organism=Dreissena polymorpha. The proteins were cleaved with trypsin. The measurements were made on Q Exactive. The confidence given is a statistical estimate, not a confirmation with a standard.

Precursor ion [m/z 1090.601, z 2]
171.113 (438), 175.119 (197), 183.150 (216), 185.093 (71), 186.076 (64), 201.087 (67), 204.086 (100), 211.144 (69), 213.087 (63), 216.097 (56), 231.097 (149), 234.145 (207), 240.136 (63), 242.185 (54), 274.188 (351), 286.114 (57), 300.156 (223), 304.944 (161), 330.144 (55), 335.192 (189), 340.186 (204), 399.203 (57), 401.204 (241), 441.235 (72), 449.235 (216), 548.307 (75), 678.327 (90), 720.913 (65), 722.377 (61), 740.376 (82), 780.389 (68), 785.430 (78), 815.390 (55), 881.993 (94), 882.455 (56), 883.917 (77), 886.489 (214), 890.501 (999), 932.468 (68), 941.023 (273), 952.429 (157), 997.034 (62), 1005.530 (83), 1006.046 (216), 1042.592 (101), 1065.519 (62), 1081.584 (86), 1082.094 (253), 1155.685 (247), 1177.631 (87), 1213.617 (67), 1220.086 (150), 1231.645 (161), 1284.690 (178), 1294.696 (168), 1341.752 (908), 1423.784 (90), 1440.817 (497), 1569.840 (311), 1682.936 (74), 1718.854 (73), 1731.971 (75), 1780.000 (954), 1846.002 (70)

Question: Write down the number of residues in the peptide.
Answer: It has 20 residues.

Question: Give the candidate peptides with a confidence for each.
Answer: GLETPIEVGEIRPVQINTSK (confidence 0.99)

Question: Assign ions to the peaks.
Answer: 171.11 (b2) | 183.15 (internal-PI-CO) | 211.14 (internal-PI) | 213.09 (internal-ET-H2O) | 216.10 (internal-NT) | 231.10 (internal-ET) | 234.15 (y2) | 300.16 (b3) | 335.19 (y3) | 340.19 (internal-PIE) | 401.20 (b4) | 441.24 (internal-LETP) | 449.24 (y4) | 720.91 (y13++) | 722.38 (b7-H2O) | 740.38 (b7) | 785.43 (y14++) | 881.99 (y16-NH3++) | 886.49 (y8) | 890.50 (y16++) | 941.02 (y17++) | 997.03 (y18-NH3++) | 1005.53 (y18++) | 1042.59 (y9) | 1081.58 (precursor-H2O++) | 1082.09 (precursor-NH3++) | 1155.69 (y10) | 1294.70 (b12) | 1341.75 (y12) | 1423.78 (y13-NH3) | 1440.82 (y13) | 1569.84 (y14) | 1682.94 (y15) | 1731.97 (b16) | 1780.00 (y16) | 1846.00 (b17)